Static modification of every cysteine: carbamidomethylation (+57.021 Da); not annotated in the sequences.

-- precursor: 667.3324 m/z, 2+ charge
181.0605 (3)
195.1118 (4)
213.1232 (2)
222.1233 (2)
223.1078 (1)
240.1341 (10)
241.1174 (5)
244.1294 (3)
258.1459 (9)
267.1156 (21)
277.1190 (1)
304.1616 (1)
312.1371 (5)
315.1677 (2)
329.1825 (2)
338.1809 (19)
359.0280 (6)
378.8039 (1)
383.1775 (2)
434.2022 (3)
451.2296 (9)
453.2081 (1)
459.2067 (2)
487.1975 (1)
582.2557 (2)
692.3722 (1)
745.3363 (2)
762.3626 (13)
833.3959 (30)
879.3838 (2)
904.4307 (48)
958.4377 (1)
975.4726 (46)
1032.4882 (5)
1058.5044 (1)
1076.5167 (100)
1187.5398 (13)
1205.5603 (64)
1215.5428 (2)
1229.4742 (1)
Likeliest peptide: EKATGRYYAM(ox)K
Posterior probability: 0.90
Molecular formula: C58H92N16O18S; Calculated mass: 1332.6496 Da; Error: +0.5 ppm; Share of listed intensity explained: 43%; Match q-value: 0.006; Measured neutral mass: 1332.650 Da
Explained peaks: 904.4307 y7, 1076.5167 y9, 258.1459 b2, 329.1825 b3, 244.1294 b5^2, 1187.5398 b10, 277.1190 y2-NH3, 1058.5044 y9-H2O, 240.1341 b2-H2O, 241.1174 b2-NH3

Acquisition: The analysed material came from Homo sapiens. Experimental condition: strain: SupT1; material: virion RNA interactome capture eluate (oligo(dT) capture of purified viral particles). Protease used: trypsin. The instrument in this experiment was Q Exactive. Peaks come from MaxQuant's processed lists, in which most multiply charged fragments are given as 1+.